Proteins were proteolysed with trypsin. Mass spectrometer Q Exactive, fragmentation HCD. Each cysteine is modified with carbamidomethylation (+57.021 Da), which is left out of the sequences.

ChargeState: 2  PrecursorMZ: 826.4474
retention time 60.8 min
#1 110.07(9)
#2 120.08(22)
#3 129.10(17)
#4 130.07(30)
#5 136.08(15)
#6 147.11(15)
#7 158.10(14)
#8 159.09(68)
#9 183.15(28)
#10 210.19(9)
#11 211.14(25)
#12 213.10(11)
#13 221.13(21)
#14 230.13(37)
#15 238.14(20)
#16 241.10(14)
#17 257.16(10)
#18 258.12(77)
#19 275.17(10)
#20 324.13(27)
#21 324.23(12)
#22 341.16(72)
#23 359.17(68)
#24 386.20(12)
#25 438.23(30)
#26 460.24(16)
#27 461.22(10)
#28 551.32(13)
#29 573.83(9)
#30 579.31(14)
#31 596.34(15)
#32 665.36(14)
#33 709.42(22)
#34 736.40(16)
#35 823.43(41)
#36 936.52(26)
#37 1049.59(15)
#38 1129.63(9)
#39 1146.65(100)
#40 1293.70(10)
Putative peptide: WATFPLLSANIYQK [99%]
Matched intensity: 78%
Backbone bonds with an ion: 12 of 13
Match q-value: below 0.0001
Stretches of unproven order: W1-A2
Matched peaks:
147.11 y1
275.17 y2
438.23 y3
551.32 y4
665.36 y5
736.40 y6
823.43 y7
936.52 y8
1049.59 y9
1146.65 y10
573.83 y10++
1293.70 y11
258.12 b2
359.17 b3
129.10 y1-H2O
257.16 y2-H2O
1129.63 y10-NH3
341.16 b3-H2O
230.13 a2
183.15 PL-CO internal
211.14 PL internal
324.23 PLL internal
386.20 LSAN internal
596.34 PLLSAN internal
120.08 imm F
136.08 imm Y
159.09 imm W